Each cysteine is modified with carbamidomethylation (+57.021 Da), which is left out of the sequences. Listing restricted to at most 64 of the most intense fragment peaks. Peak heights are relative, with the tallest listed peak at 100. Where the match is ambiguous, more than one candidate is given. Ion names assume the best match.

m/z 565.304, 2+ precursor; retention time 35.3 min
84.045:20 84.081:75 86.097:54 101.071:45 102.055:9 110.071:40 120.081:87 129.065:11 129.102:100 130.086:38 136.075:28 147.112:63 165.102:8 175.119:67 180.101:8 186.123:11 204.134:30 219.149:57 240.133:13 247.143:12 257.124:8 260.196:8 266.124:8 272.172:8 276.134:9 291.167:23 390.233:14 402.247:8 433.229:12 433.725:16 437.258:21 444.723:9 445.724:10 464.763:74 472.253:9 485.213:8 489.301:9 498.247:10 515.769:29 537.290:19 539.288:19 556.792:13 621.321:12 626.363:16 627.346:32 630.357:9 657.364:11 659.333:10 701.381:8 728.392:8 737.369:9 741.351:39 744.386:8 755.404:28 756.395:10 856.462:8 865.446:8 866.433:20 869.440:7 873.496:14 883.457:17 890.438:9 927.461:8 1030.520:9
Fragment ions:
mz,ion
147.112,y1 +K
260.196,y2 +L
489.301,y4 +QT
626.363,y5 +H
755.404,y6 +E
883.457,y7 +Q
1030.520,y8 +F
515.769,y8^2
247.143,b2 +VF
129.102,y1-18
130.086,y1-17
865.446,y7-18
866.433,y7-17
433.229,y7-18^2
433.725,y7-17^2
219.149,a2
556.792,parent-17^2
84.045,immonium E-18
84.081,immonium K-17
86.097,immonium L/I
101.071,immonium Q
102.055,immonium E
110.071,immonium H
120.081,immonium F
Ranking:
#1 VFQEHQTLK (prob. 99%)
Modifications: none
Elemental formula: C51H80N14O15
Monoisotopic mass: 1128.5928 Da
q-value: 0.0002
Peptide ends: one end was not made by the enzyme
Order taken from the database: Q6-T7

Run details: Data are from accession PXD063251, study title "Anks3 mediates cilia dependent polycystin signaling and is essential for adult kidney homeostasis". The sample was sourced from Mus musculus. Sample details: strain: Pkd1 flox/flox; Pax8rtTA; TetOCre; material: primary kidney cell culture; extract: anti-Anks3 immunoprecipitate, 75 kDa gel band. Peptides were generated by digestion with trypsin. Instrument = Q Exactive Plus.